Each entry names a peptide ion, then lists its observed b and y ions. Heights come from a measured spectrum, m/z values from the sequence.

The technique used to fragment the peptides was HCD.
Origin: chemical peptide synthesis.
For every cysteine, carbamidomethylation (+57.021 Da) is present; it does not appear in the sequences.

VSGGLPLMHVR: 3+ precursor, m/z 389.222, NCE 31
#1 175.119 ... 15 y1
#2 187.108 ... 31 b2
#3 271.647 ... 1 y4²⁺
#4 274.187 ... 4 y2
#5 301.151 ... 1 b4
#6 328.189 ... 1 y5²⁺
#7 376.715 ... 65 y6²⁺
#8 411.246 ... 14 y3
#9 414.235 ... 1 b5
#10 433.257 ... 1 y7²⁺
#11 461.768 ... 1 y8²⁺
#12 490.279 ... 16 y9²⁺
#13 511.287 ... 1 b6
#14 533.795 ... 10 y10²⁺
#15 542.287 ... 27 y4
#16 624.372 ... 1 b7
#17 655.371 ... 10 y5
#18 752.424 ... 100 y6
#19 755.412 ... 1 b8
#20 892.471 ... 1 b9
#21 922.529 ... 1 y8

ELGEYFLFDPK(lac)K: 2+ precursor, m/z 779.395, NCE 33
#1 147.113 ... 5 y1
#2 243.134 ... 7 b2
#3 300.155 ... 6 b3
#4 347.229 ... 9 y2
#5 429.198 ... 3 b4
#6 444.282 ... 100 y3
#7 559.309 ... 17 y4
#8 592.261 ... 1 b5
#9 706.377 ... 21 y5
#10 739.330 ... 1 b6
#11 819.461 ... 24 y6
#12 966.529 ... 27 y7
#13 1129.593 ... 18 y8
#14 1258.635 ... 3 y9
#15 1315.657 ... 16 y10

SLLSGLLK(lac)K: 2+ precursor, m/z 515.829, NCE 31
#1 147.113 ... 12 y1
#2 201.123 ... 100 b2
#3 314.207 ... 22 b3
#4 347.229 ... 31 y2
#5 359.229 ... 2 y6²⁺
#6 401.239 ... 3 b4
#7 415.771 ... 3 y7²⁺
#8 458.261 ... 5 b5
#9 460.313 ... 16 y3
#10 571.345 ... 10 b6
#11 573.397 ... 3 y4
#12 630.419 ... 30 y5
#13 684.429 ... 5 b7
#14 717.451 ... 75 y6
#15 830.535 ... 58 y7
#16 943.619 ... 1 y8

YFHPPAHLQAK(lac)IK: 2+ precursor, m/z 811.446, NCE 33
#1 147.113 ... 13 y1
#2 260.197 ... 6 y2
#3 311.139 ... 2 b2
#4 425.703 ... 2 b7²⁺
#5 448.198 ... 73 b3
#6 455.279 ... 2 y7²⁺
#7 460.313 ... 6 y3
#8 531.350 ... 4 y4
#9 539.324 ... 8 y9²⁺
#10 546.275 ... 4 b9²⁺
#11 581.793 ... 5 b10²⁺
#12 587.851 ... 57 y10²⁺
#13 656.380 ... 15 y11²⁺
#14 659.409 ... 7 y5
#15 681.851 ... 5 b11²⁺
#16 772.493 ... 7 y6
#17 850.399 ... 4 b7
#18 909.552 ... 5 y7
#19 963.484 ... 2 b8
#20 980.589 ... 6 y8
#21 1077.641 ... 24 y9
#22 1091.542 ... 3 b9
#23 1162.579 ... 3 b10
#24 1174.694 ... 100 y10
#25 1311.753 ... 4 y11
#26 1362.695 ... 5 b11

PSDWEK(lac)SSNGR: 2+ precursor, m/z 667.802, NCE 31
#1 175.119 ... 100 y1
#2 185.092 ... 29 b2
#3 300.119 ... 68 b3
#4 346.183 ... 3 y3
#5 425.207 ... 8 y7²⁺
#6 433.215 ... 19 y4
#7 486.198 ... 20 b4
#8 495.214 ... 4 b8²⁺
#9 518.246 ... 18 y8²⁺
#10 520.247 ... 63 y5
#11 552.236 ... 1 b9²⁺
#12 615.241 ... 15 b5
#13 619.276 ... 3 y10²⁺
#14 720.363 ... 59 y6
#15 815.357 ... 8 b6
#16 849.406 ... 93 y7
#17 1035.485 ... 30 y8
#18 1150.512 ... 75 y9
#19 1237.544 ... 43 y10

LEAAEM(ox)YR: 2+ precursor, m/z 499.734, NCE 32
#1 175.119 ... 28 y1
#2 243.134 ... 84 b2
#3 307.634 ... 1 y4²⁺
#4 314.171 ... 10 b3
#5 338.182 ... 7 y2
#6 343.152 ... 4 y5²⁺
#7 378.671 ... 2 y6²⁺
#8 443.192 ... 1 y7²⁺
#9 485.218 ... 14 y3
#10 514.251 ... 2 b5
#11 614.260 ... 19 y4
#12 685.297 ... 34 y5
#13 756.334 ... 100 y6
#14 824.349 ... 1 b7
#15 885.377 ... 28 y7

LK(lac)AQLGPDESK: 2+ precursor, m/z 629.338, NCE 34
#1 147.113 ... 4 y1
#2 234.145 ... 13 y2
#3 314.207 ... 49 b2
#4 363.187 ... 8 y3
#5 385.245 ... 17 b3
#6 478.214 ... 2 y4
#7 513.303 ... 8 b4
#8 572.796 ... 3 y10²⁺
#9 575.267 ... 22 y5
#10 626.387 ... 2 b5
#11 632.289 ... 64 y6
#12 745.373 ... 37 y7
#13 873.431 ... 9 y8
#14 944.468 ... 100 y9
#15 1144.584 ... 9 y10

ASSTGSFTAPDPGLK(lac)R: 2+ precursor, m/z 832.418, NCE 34
#1 159.076 ... 3 b2
#2 175.119 ... 14 y1
#3 246.108 ... 2 b3
#4 375.235 ... 2 y2
#5 642.393 ... 100 y5
#6 810.363 ... 2 b9
#7 854.473 ... 24 y7
#8 925.510 ... 11 y8
#9 1026.558 ... 16 y9
#10 1173.626 ... 9 y10
#11 1260.658 ... 5 y11
#12 1317.680 ... 7 y12